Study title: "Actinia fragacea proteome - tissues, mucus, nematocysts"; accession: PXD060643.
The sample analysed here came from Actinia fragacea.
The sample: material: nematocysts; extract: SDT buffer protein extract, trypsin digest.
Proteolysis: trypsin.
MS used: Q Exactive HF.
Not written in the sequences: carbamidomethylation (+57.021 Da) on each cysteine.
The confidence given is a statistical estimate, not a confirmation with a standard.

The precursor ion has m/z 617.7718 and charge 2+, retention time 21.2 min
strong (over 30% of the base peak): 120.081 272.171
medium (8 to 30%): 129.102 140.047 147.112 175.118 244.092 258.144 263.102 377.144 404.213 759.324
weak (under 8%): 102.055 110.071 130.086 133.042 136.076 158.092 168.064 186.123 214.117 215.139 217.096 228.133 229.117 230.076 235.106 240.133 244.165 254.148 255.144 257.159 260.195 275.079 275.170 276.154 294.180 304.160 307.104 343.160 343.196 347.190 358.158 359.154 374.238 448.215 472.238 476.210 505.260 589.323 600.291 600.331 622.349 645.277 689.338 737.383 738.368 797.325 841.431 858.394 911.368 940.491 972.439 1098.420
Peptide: FDNVNEEDPR
Reliability: very strong, 99%
Calculated monoisotopic mass: 1233.5262 Da | Precursor error: +2.3 ppm | Bonds covered: 6 of 9 | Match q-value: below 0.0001 | Observed mass: 1233.529 Da | Order taken from the database: F1-D2, E6-D8
Explained peaks:
- 102.06: immonium E
- 120.08: immonium F
- 158.09: y1-NH3
- 175.12: y1
- 186.12: internal NV-CO
- 214.12: internal NV
- 230.08: internal DN
- 235.11: a2
- 244.09: internal NE
- 255.14: y2-NH3
- 263.10: b2
- 272.17: y2
- 343.16: internal VNE
- 377.14: b3
- 448.22: a4
- 476.21: b4
- 645.28: y5
- 759.32: y6
- 858.39: y7
- 972.44: y8